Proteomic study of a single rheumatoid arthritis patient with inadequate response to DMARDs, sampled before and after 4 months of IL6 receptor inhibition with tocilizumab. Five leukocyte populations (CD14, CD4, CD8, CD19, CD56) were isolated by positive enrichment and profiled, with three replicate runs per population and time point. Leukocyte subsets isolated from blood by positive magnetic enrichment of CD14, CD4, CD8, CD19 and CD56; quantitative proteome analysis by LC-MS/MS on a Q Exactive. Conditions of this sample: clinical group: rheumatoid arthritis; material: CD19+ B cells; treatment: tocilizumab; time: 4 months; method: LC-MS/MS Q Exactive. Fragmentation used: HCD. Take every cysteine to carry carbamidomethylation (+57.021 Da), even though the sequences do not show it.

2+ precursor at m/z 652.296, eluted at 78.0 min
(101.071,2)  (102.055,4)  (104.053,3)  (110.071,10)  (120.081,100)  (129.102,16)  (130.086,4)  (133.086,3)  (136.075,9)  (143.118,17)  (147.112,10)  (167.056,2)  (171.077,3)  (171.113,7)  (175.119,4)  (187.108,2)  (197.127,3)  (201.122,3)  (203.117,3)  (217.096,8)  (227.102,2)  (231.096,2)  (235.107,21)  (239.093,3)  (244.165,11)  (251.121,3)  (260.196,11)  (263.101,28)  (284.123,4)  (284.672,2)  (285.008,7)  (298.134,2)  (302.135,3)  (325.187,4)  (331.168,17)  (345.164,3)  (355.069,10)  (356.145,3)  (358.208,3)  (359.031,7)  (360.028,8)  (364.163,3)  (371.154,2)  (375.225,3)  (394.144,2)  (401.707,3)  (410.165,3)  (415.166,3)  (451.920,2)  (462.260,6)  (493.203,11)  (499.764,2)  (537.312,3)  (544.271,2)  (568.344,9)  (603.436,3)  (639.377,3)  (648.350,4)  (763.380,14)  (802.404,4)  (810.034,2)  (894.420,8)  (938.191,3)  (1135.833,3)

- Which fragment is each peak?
  * 147.112 = y1 +K
* 260.196 = y2 +L
* 375.225 = y3 +D
* 648.350 = y6 +SVS
* 763.380 = y7 +D
* 894.420 = y8 +M
* 263.101 = b2 +FD
* 129.102 = y1-H2O
* 130.086 = y1-NH3
* 235.107 = a2
* 187.108 = internal SV
* 284.123 = internal DSV-H2O
* 302.135 = internal DSV
* 394.144 = internal DFM
* 104.053 = imm M
* 120.081 = imm F

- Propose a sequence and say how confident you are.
  FDFMDSVSDLK 99%

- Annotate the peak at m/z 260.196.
  At m/z 260.196: y2, corresponding to the last 2 residues (LK), charge 1+.

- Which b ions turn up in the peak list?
  b2.